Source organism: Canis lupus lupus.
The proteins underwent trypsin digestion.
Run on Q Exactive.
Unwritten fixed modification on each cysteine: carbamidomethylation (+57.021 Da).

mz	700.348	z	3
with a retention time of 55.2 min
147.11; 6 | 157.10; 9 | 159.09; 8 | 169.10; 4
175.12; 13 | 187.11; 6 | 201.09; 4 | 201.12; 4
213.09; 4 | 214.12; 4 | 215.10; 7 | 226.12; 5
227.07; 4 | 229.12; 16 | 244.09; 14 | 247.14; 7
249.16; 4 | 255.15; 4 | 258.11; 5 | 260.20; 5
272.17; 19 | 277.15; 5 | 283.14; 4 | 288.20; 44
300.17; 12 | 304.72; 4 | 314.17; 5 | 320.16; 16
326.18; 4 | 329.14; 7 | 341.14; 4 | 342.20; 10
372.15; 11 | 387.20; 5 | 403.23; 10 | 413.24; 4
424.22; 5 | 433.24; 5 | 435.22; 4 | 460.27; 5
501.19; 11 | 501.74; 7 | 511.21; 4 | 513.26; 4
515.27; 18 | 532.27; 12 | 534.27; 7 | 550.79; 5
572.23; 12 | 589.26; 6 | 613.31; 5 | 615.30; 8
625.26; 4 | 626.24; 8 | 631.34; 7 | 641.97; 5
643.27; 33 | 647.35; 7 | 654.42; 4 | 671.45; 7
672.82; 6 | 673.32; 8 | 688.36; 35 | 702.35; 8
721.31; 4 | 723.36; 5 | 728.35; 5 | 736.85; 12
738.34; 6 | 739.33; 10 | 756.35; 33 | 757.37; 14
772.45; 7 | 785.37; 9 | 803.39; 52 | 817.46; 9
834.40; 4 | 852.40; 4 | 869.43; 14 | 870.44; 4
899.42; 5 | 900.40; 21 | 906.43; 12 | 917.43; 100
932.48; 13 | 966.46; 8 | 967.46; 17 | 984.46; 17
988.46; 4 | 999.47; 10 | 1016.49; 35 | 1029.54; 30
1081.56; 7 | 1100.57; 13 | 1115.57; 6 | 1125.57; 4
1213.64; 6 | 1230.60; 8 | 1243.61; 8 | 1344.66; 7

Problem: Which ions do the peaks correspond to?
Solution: 175.12: y1 +R | 288.20: y2 +L | 403.23: y3 +D | 532.27: y4 +E | 631.34: y5 +V | 688.36: y6 +G | 803.39: y7 +D | 917.43: y8 +N | 1016.49: y9 +V | 1115.57: y10 +V | 1230.60: y11 +D | 244.09: b2 +DQ | 372.15: b3 +Q | 501.19: b4 +E | 572.23: b5 +A | 643.27: b6 +A | 756.35: b7 +L | 869.43: b8 +L | 984.46: b9 +D | 785.37: y7-18 | 899.42: y8-18 | 900.40: y8-17 | 999.47: y9-17 | 227.07: b2-17 | 625.26: b6-18 | 626.24: b6-17 | 738.34: b7-18 | 739.33: b7-17 | 852.40: b8-17 | 966.46: b9-18 | 728.35: a7 | 157.10: internal GV | 187.11: internal DV-28 | 201.09: internal EA | 201.12: internal LD-28 | 214.12: internal VN | 215.10: internal DV | 229.12: internal LD | 258.11: internal QE | 314.17: internal DVV | 329.14: internal QEA | 342.20: internal LLD | 413.24: internal ALLD

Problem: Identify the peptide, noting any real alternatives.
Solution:
* DQQEAALLDVVNDGVEDLR	99%
Likely also present: WLAPDGLIFPDR, 2+, precursor 700.37. Ions: 300.17: b2 | 387.20: y3 | 534.27: y4 | 647.35: y5 | 932.48: y8 | 1029.54: y9 | 1100.57: y10